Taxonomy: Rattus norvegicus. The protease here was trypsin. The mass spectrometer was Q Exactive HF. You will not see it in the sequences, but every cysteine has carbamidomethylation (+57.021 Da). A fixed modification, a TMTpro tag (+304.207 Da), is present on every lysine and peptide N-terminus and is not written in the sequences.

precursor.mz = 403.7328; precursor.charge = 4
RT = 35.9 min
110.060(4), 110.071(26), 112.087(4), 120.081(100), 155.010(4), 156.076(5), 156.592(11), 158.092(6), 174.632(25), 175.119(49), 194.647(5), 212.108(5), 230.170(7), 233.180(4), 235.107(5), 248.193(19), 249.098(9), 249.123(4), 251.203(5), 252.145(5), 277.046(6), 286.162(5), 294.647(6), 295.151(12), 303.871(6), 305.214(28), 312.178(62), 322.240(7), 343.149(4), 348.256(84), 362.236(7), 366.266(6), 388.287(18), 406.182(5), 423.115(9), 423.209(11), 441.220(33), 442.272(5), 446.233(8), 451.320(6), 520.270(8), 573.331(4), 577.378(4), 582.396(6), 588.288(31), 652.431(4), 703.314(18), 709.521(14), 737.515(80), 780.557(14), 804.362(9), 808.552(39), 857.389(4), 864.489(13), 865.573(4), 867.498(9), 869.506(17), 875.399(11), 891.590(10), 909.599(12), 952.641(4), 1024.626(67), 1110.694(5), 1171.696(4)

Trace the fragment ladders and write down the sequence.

Converting the precursor at m/z 403.7328 (4+) to neutral mass gives 1610.902 Da.

y series, C-terminal end first, starting from the mass of water plus a proton (19.018):
y1 175.119: +156.101 = R
y2 312.178: +137.059 = H
y3 441.220: +129.042 = E
y4 588.288: +147.068 = F
y5 703.314: +115.026 = D
y6 804.362: +101.048 = T
y7 875.399: +71.037 = A
From: last y ion; to: whole peptide (MH+); difference: 736.51 = K(+304.21) with the terminal +304.21

b series, read from the N-terminus, beginning at a proton (1.007):
b1 737.515: +736.508 = K(+304.21) with the terminal +304.21
b2 808.552: +71.037 = A
b3 909.599: +101.047 = T
b4 1024.626: +115.027 = D
b5 1171.696: +147.070 = F
Taking water and the last b ion from MH+ leaves 422.20 = an unassigned stretch

Answer: the peptide is KATDFEHR, with calculated mass 1610.903 Da.

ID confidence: confident, 99%
Explained peaks:
- y1 +R, 175.12
- y2 +H, 312.18
- y2++, 156.59
- y3 +E, 441.22
- y4 +F, 588.29
- y4++, 294.65
- y5 +D, 703.31
- y5+++, 235.11
- y6 +T, 804.36
- y7 +A, 875.40
- b1 +K, 737.52
- b2 +A, 808.55
- b3 +T, 909.60
- b4 +D, 1024.63
- b5 +F, 1171.70
- y1-NH3, 158.09
- y2-NH3, 295.15
- y3-H2O, 423.21
- y3-H2O++, 212.11
- y7-H2O, 857.39
- b3-H2O, 891.59
- a1, 709.52
- a2, 780.56
- imm H, 110.07
- imm R-NH3, 112.09
- imm F, 120.08
- cleaved tag, 305.21